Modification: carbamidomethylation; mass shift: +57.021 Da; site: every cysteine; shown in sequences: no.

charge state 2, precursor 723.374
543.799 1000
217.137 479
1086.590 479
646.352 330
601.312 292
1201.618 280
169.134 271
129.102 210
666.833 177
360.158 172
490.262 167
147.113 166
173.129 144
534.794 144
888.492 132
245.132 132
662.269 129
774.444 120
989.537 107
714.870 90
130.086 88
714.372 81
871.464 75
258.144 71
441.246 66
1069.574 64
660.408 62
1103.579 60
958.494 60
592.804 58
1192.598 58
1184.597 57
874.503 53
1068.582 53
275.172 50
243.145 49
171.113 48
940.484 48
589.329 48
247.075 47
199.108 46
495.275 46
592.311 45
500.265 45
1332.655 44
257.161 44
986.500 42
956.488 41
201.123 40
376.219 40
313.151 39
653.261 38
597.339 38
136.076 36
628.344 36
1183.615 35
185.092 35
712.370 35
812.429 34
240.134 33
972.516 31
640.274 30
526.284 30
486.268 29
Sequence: IMDPTNKGVGGTQK
Reliability: 99%
Formula: C60H104N18O21S; Calculated monoisotopic mass: 1444.7344 Da; Bond coverage: 12 of 13; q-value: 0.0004; From protein: Complement C3 (LOC127354389, A0A8C4HN87)
Peak assignments:
- 147.113: y1
- 275.172: y2
- 376.219: y3
- 490.262: y5
- 589.329: y6
- 646.352: y7
- 774.444: y8
- 888.492: y9
- 989.537: y10
- 495.275: y10++
- 1086.590: y11
- 543.799: y11++
- 1201.618: y12
- 601.312: y12++
- 1332.655: y13
- 666.833: y13++
- 245.132: b2
- 360.158: b3
- 956.488: b9
- 129.102: y1-H2O
- 130.086: y1-NH3
- 257.161: y2-H2O
- 258.144: y2-NH3
- 628.344: y7-H2O
- 871.464: y9-NH3
- 972.516: y10-NH3
- 486.268: y10-H2O++
- 1068.582: y11-H2O
- 534.794: y11-H2O++
- 1183.615: y12-H2O
- 1184.597: y12-NH3
- 592.311: y12-H2O++
- 592.804: y12-NH3++
- 217.137: a2
- 714.372: precursor-H2O++
- 171.113: int PT-CO
- 199.108: int PT
- 243.145: int NK
- 247.075: int MD
- 313.151: int PTN
- 441.246: int PTNK
- 597.339: int PTNKGV
- 714.870: precursor-H2O++ isotope

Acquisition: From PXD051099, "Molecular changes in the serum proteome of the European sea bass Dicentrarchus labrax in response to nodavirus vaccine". The sample is from Dicentrarchus labrax. Conditions of this sample: material: blood serum. Protease used: trypsin. MS/MS acquired on Orbitrap Exploris 480.